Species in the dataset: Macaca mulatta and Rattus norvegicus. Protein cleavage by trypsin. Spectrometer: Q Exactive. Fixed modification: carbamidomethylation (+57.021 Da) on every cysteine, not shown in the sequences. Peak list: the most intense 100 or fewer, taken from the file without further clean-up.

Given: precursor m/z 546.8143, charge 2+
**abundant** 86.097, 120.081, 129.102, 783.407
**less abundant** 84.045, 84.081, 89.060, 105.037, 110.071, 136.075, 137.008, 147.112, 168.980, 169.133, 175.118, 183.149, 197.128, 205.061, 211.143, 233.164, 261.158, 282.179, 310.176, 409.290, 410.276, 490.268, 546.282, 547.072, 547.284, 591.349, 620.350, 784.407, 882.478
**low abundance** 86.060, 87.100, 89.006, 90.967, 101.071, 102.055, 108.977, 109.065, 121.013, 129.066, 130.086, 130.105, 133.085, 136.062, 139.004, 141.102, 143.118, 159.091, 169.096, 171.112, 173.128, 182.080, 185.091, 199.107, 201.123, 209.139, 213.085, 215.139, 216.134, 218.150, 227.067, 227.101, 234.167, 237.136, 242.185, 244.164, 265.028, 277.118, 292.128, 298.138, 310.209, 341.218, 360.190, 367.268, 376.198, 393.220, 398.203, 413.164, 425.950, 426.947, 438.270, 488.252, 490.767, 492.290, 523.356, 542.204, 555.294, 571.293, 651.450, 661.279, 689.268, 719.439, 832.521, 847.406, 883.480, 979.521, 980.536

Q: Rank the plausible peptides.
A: LPVYQVFAR
Assignment confidence: almost certain, 99%
Also possible: none found

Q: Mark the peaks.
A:
ion	m/z
y1	175.12
y3	393.22
y4	492.29
y5	620.35
y6	783.41
y7	882.48
y8	979.52
y8(2+)	490.27
b2	211.14
b3	310.21
y3-NH3	376.20
a2	183.15
PVY internal	360.19
immonium Q-NH3	84.05
immonium L/I	86.10
immonium Q	101.07
immonium F	120.08
immonium Y	136.08
immonium L/I M+1	87.10
y8(2+) M+1	490.77
y6 M+1	784.41
y7 M+1	883.48

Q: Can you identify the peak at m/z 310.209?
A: The identity of the m/z 310.209 peak is b3: the first 3 residues (LPV), charge 1+.

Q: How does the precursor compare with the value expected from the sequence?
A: The m/z calculates to 546.8137, so the error is +1.2 ppm.